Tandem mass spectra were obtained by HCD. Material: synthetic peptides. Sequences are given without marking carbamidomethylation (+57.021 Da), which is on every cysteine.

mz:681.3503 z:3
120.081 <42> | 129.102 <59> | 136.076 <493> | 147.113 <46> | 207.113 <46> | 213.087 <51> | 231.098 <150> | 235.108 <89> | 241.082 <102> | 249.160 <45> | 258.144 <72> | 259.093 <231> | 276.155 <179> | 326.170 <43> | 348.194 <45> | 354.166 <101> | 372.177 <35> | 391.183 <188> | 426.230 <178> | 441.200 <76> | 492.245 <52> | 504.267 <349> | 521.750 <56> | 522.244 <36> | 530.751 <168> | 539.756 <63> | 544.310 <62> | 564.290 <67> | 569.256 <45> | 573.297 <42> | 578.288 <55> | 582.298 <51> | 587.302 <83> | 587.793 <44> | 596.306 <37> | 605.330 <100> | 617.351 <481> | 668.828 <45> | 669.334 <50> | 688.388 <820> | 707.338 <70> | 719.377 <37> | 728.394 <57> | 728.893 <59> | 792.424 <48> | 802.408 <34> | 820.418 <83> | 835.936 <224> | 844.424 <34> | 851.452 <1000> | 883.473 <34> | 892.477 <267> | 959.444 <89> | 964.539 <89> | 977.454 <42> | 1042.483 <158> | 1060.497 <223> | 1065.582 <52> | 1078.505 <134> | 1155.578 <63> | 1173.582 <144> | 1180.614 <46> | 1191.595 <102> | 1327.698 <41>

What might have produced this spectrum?
EELSQKFDTLYAILDEK (99%)

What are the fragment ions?
120.081,imm(F)
129.102,y1-18
136.076,imm(Y)
147.113,y1
207.113,int(YA-28)
231.098,a2
235.108,int(YA)
241.082,b2-18
258.144,y2-18
259.093,b2
276.155,y2
348.194,int(LYA)
354.166,b3-18
372.177,b3
391.183,y3
426.230,y7(2+)
441.200,b4-18
492.245,int(KFDT)
504.267,y4
530.751,b9-18(2+)
539.756,b9(2+)
569.256,b5-18
582.298,y10-17(2+)
617.351,y5
668.828,b11-18(2+)
669.334,b11-18(2+) M+1
688.388,y6
728.394,y12(2+)
728.893,y12(2+) M+1
792.424,y13(2+)
835.936,y14(2+)
844.424,b7-18
851.452,y7
883.473,y15-18(2+)
892.477,y15(2+)
959.444,b8-18
964.539,y8
977.454,b8
1060.497,b9-18
1065.582,y9
1078.505,b9
1173.582,b10-18
1180.614,y10
1191.595,b10

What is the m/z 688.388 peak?
It is y6 at m/z 688.388: the last 6 residues (AILDEK), charge 1+.